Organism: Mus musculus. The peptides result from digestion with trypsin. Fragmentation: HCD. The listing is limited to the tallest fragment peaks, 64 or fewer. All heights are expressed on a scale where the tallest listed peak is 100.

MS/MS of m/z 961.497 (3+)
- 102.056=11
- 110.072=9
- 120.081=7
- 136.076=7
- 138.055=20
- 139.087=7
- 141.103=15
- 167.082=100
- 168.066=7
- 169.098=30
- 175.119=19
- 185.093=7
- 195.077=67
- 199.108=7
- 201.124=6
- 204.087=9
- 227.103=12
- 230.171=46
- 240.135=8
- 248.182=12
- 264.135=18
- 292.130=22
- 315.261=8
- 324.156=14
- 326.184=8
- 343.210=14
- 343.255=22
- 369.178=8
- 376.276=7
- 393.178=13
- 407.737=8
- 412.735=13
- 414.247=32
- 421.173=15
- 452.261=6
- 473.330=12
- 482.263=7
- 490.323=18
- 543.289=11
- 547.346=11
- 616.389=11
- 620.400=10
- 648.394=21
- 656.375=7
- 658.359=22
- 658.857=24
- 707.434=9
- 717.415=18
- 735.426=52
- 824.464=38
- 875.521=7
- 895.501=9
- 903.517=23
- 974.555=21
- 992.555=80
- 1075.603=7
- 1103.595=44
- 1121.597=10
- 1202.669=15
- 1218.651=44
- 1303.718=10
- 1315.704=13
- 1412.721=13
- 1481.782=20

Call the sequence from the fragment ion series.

The precursor ion (m/z 961.497, charge 3+) has a neutral mass of 2881.469 Da.

y ions in order from the C-terminus, measured from water plus a proton (19.018):
y1 175.119: +156.101 = R
y3 343.210: +168.091 = a gap that could be A + P
y4 414.247: +71.037 = A
y5 543.289: +129.042 = E
y6 656.375: +113.086 = L/I
y8 824.464: +168.089 = a gap that could be A + P
y9 895.501: +71.037 = A
y10 992.555: +97.054 = P
y11 1121.597: +129.042 = E
y12 1218.651: +97.054 = P
y13 1315.704: +97.053 = P
Subtract the last y ion from the whole peptide (MH+): 1566.77 = an unread stretch

Stepping through the b ions from the N-terminus, beginning from a proton (1.007):
b1 343.255: +342.248 = L/I with the terminal +229.16
b2 490.323: +147.068 = F
b3 547.346: +57.023 = G
b4 648.394: +101.048 = T
b5 735.426: +87.032 = S
b7 903.517: +168.091 = a gap that could be A + P
b8 974.555: +71.038 = A
b9 1103.595: +129.040 = E
b10 1202.669: +99.074 = V
b11 1303.718: +101.049 = T

Given the precursor mass, the b ion at 1303.718 and the y ion at 1315.704 break bonds that are 264.06 apart: an unread stretch

Combined: [TMT6plex]-LFGTS[168.091 Da]AEVT[264.06 Da]PPEPA[168.089 Da]LEA[168.091 Da]R. These steps give only the mass of each gap. I and L are not distinguished.

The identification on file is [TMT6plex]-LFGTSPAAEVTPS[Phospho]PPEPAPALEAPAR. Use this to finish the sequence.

- PA: calculated 168.090, observed 168.091
- PS[Phospho]: calculated 264.051, observed 264.06
- PA: calculated 168.090, observed 168.089
- PA: calculated 168.090, observed 168.091
Total: 2881.447 Da calculated, 2881.469 Da from the precursor.

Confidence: 0.98
Peak labels:
- int SP-H2O, 167.082
- y10, 992.555
- b5, 735.426
- whole tag, 230.171
- b9, 1103.595
- y12, 1218.651
- y8, 824.464
- y4, 414.247
- int PA, 169.098
- y13++ isotope, 658.857
- b7, 903.517
- b1, 343.255
- y13++, 658.359
- b8, 974.555
- b4, 648.394
- y15-H3PO4, 1481.782
- y1, 175.119
- b5-H2O, 717.415
- b2, 490.323
- int PA-CO, 141.103
- b10, 1202.669
- int PPE, 324.156
- y3, 343.210
- int FGTS, 393.178
- y8++, 412.735
- y13, 1315.704
- int PE, 227.103
- immonium E, 102.056
- b3, 547.346
- y5, 543.289
- b11, 1303.718
- a4, 620.400
- y11, 1121.597
- y9, 895.501
- a5, 707.434
- a1, 315.261
- int PAAE, 369.178
- int PAA, 240.135
- y3-NH3, 326.184
- immonium F, 120.081
- a9, 1075.603
- int TP, 199.108
- int PALEA, 482.263
- a7, 875.521
- y6, 656.375
- int SP, 185.093
- int VT, 201.124